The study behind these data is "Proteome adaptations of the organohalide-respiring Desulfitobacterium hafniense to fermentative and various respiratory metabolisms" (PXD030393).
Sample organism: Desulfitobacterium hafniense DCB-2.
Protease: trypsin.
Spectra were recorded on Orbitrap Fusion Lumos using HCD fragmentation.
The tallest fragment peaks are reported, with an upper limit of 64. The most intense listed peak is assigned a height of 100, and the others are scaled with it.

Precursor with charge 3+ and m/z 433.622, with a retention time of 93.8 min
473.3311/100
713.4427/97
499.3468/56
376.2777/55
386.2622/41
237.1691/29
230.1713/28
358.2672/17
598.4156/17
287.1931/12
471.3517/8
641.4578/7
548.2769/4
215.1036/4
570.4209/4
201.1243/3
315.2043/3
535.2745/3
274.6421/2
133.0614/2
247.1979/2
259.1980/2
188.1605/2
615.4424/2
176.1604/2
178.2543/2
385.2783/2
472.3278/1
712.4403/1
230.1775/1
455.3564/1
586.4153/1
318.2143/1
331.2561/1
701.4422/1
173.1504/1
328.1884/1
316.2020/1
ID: (+229.16)-GVLVDIPK(+229.16), 99%
Modifications: a TMT 6/10/11-plex tag on the N-terminus and a TMT 6/10/11-plex tag on K8
Molecular formula: C55[13C]8H109N11[15N]2O15
Monoisotopic mass: 1297.8375 Da
Explained intensity: 91%
Bond coverage: 7 of 7
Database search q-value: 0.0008
Source protein: 4Fe-4S ferredoxin iron-sulfur binding domain protein (Dhaf_4620, B8FXM0)
Species: Desulfitobacterium hafniense
Fragment annotation: 215.1036 int. VD | 230.1713 cleaved tag | 237.1691 y2++ | 259.1980 a1 | 287.1931 b1 | 328.1884 int. LVD | 358.2672 a2 | 376.2777 y1 | 386.2622 b2 | 471.3517 a3 | 473.3311 y2 | 499.3468 b3 | 570.4209 a4 | 586.4153 y3 | 598.4156 b4 | 701.4422 y4 | 713.4427 b5